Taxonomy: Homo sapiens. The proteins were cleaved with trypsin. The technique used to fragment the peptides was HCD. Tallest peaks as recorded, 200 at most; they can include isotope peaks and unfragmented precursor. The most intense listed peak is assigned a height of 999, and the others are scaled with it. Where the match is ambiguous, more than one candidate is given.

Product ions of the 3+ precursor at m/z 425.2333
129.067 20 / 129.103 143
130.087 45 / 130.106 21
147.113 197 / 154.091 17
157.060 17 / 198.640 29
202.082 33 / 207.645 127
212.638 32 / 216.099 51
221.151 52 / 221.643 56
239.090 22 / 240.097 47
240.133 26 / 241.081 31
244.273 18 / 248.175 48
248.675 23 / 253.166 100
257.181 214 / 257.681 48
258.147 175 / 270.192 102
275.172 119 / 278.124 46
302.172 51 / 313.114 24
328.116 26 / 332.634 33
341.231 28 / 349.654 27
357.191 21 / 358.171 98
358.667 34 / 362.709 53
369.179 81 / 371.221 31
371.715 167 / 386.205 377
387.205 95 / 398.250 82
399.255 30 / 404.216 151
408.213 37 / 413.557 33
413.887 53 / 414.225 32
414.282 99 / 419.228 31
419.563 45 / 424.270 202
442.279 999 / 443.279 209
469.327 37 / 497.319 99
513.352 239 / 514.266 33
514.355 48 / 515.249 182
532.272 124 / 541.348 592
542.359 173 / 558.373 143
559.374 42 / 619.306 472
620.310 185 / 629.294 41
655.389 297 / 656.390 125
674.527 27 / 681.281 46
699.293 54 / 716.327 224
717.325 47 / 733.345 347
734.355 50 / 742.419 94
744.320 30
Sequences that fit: {"IRATVNSQEQK": "confident"}
Mods: none
Calculated monoisotopic mass: 1272.6786 Da
Error: -0.4 ppm
Cleavages seen: 9 of 10
Residues the ladder does not order: I1-R2
Labelled peaks:
  147.113 y1
  275.172 y2
  404.216 y3
  532.272 y4
  619.306 y5
  733.345 y6
  270.192 b2
  341.231 b3
  442.279 b4
  221.643 b4 2+
  541.348 b5
  655.389 b6
  742.419 b7
  371.715 b7 2+
  129.103 y1-H2O
  130.087 y1-NH3
  258.147 y2-NH3
  386.205 y3-H2O
  514.266 y4-H2O
  515.249 y4-NH3
  716.327 y6-NH3
  358.171 y6-H2O 2+
  358.667 y6-NH3 2+
  253.166 b2-NH3
  212.638 b4-H2O 2+
  362.709 b7-H2O 2+
  414.282 a4
  513.352 a5
  419.228 parent-H2O 3+
  419.563 parent-NH3 3+
  202.082 NS internal
  216.099 SQ internal
  130.106 y1-H2O isotope
  387.205 y3-H2O isotope
  443.279 b4 isotope
  514.355 a5 isotope
  620.310 y5 isotope
  656.390 b6 isotope
  717.325 y6-NH3 isotope
  734.355 y6 isotope